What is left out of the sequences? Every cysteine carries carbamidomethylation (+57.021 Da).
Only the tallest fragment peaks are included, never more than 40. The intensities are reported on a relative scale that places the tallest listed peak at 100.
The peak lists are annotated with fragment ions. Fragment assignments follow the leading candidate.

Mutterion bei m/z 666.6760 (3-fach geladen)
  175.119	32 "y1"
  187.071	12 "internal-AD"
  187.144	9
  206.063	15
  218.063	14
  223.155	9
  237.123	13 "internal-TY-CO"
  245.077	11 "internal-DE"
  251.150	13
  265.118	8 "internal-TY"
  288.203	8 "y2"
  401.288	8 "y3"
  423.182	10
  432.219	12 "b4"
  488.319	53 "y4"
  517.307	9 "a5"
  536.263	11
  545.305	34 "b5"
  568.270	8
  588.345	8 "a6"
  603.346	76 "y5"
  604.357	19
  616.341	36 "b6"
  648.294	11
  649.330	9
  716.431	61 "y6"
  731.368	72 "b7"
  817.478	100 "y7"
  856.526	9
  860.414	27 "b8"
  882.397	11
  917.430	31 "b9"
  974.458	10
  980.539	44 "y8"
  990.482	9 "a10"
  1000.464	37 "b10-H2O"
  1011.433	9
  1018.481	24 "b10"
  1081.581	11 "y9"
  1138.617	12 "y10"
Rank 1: RTSSIADEGTYTLDSILR (confidence 99%)
Mods: none
Calculated monoisotopic mass: 1997.0065 Da
Intensity explained: 82%
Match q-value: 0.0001
Residues whose order the peaks leave open: R1-S4

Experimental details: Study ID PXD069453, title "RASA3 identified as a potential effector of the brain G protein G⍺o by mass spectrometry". Sample: Mus musculus. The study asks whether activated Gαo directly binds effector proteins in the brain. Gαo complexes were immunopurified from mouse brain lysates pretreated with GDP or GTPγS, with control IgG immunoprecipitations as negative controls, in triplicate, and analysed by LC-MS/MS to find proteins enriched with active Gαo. Sample conditions: material: whole brain lysate immunoprecipitate; treatment: control IgG IP; extract: gel plug in-gel tryptic digest. The digest was prepared with trypsin. The fragmentation method was HCD, and the measurements were made on Q Exactive Plus.